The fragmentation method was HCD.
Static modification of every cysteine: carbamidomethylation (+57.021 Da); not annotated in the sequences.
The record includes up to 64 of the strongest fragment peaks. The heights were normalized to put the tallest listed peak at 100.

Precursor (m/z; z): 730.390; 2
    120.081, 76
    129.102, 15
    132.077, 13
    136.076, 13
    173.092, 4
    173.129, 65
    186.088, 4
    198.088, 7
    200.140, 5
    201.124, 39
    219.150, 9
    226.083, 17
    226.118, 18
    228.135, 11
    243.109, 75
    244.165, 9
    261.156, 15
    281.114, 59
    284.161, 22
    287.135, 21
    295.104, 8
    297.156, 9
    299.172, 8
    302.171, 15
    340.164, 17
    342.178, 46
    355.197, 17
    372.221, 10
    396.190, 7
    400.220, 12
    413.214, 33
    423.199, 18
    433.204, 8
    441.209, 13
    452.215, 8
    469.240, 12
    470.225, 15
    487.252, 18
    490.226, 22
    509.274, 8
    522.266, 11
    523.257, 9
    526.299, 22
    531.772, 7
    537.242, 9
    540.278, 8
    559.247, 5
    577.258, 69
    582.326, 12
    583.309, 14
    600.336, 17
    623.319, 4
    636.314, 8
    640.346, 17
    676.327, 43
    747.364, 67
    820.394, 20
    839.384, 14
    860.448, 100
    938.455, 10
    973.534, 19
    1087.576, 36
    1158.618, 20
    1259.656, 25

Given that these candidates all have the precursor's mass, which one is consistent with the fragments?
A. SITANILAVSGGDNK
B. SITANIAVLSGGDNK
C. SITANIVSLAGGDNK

A, SITANILAVSGGDNK. Matched fragment ions of the b and y series: 15 for A, 13 for B and 12 for C.

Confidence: near certain, 99%
Peak annotations:
129.10  y1-H2O
173.09  int TA
173.13  a2
186.09  int AN
200.14  int NI-CO
201.12  b2
228.14  int NI
261.16  y2
284.16  b3-H2O
287.14  int TAN
299.17  int ANI
302.17  b3
355.20  b4-H2O
400.22  int ITAN
433.20  y4
469.24  b5-H2O
470.23  b5-NH3
487.25  b5
490.23  y5
559.25  y6-H2O
577.26  y6
582.33  b6-H2O
583.31  b6-NH3
600.34  b6
676.33  y7
747.36  y8
860.45  y9
973.53  y10
1087.58  y11
1158.62  y12
1259.66  y13